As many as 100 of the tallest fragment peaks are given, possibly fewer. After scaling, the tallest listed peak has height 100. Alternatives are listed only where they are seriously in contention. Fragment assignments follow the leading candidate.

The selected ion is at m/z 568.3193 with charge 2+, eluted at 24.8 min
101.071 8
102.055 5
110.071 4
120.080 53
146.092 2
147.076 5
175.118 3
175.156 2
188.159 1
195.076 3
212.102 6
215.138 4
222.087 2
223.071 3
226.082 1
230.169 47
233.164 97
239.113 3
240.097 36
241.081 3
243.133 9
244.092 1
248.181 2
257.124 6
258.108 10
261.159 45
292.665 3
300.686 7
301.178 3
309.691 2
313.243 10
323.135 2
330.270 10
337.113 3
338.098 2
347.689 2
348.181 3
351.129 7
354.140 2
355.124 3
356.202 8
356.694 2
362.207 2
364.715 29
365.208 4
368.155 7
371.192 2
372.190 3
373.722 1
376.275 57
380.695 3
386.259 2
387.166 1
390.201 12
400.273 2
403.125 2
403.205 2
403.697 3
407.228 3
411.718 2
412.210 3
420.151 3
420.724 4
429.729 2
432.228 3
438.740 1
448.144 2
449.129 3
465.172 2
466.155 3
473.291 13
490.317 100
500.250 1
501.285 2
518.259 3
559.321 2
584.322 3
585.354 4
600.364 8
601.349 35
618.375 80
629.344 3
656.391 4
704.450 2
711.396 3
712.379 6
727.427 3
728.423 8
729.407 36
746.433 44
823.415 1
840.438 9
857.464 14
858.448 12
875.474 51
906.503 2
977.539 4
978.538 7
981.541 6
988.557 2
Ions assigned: 376.275 y1+ +K[+229.1629], 490.317 y2+ +N, 618.375 y3+ +Q, 746.433 y4+ +Q, 373.722 y4++, 875.474 y5+ +E, 988.557 y6+ +L, 261.159 b2+ +FL, 390.201 b3+ +E, 518.259 b4+ +Q, 473.291 y2-NH3+, 600.364 y3-H2O+, 601.349 y3-NH3+, 728.423 y4-H2O+, 729.407 y4-NH3+, 365.208 y4-NH3++, 857.464 y5-H2O+, 858.448 y5-NH3+, 429.729 y5-NH3++, 372.190 b3-H2O+, 500.250 b4-H2O+, 233.164 a2+, 362.207 a3+, 215.138 internal LE-CO, 240.097 internal EQ-H2O, 243.133 internal LE, 257.124 internal QQ, 258.108 internal EQ, 371.192 internal LEQ, 101.071 immonium Q, 102.055 immonium E, 120.080 immonium F, 230.169 intact tag
Likeliest peptide: FLEQQNK[+229.1629], probability 99%
PTMs: a TMT 6/10/11-plex tag on K7; Chemical formula: C48[13C]4H83N12[15N]O15; Monoisotopic mass: 1134.6236 Da; Precursor mass error: +0.4 ppm; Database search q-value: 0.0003

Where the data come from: In terms of species, the sample is from Felis catus. Conditions of this sample: material: kidney cortex. Digested with trypsin. These spectra were measured on Orbitrap Fusion Lumos.